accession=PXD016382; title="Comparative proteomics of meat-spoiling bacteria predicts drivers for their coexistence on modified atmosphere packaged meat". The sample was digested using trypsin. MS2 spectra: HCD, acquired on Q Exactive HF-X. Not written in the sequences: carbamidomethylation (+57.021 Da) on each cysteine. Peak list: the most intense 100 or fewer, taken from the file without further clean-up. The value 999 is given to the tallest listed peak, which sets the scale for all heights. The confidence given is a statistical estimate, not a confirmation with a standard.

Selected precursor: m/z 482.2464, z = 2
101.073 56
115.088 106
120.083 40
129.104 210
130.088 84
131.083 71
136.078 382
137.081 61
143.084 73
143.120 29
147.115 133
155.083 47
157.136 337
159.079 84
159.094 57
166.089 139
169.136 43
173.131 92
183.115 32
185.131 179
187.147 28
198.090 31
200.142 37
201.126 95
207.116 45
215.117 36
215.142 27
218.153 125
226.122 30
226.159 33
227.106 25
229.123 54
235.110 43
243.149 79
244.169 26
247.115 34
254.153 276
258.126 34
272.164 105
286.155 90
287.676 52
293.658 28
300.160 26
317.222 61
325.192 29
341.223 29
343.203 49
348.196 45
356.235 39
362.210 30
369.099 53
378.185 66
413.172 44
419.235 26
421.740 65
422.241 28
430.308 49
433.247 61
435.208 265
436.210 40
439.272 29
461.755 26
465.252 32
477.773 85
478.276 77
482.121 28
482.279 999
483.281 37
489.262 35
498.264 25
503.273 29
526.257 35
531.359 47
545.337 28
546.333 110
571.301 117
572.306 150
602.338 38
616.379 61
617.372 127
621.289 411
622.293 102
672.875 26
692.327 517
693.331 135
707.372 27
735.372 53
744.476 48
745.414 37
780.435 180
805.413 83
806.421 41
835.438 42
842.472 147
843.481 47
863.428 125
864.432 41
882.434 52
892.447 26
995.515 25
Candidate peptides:
- ASIAWGCAK - 99%
Modified residues: only the fixed ones
Formula: C42H66N12O12S
Monoisotopic mass: 962.4644 Da
Matched intensity: 35%
Bonds covered: 8 of 8
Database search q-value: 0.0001
Source protein: Enoyl-[acyl-carrier-protein] reductase [NADH] (fabI, A0AAW9JY40)
Residues: 19-27
Precursor neutral mass: 962.478 Da
Order taken from the database: none
Assignments: y6 (692.327) | y5 (621.289) | b3-H2O (254.153) | y4 (435.208) | y1-H2O (129.104) | y6 M+1 (693.331) | y1 (147.115) | y2 (218.153) | b3 (272.164) | y5 M+1 (622.293) | y2-NH3 (201.126) | b2 (159.079) | y1-NH3 (130.088) | y7 (805.413) | a2 (131.083) | y3 (378.185) | imm. W (159.094) | b4 (343.203) | y7 M+1 (806.421) | y4 M+1 (436.210) | y2-H2O (200.142) | b4-H2O (325.192) | a3 (244.169) | y8 (892.447)
Likely interfering peptide: VM(ox)NKLPEADIVAK, 3+, precursor 481.94. Ions: b2 (247.115) | y3 (317.222) | y4 (430.308) | y5 (545.337) | b5 (602.338) | y7 (745.414) | y8 (842.472)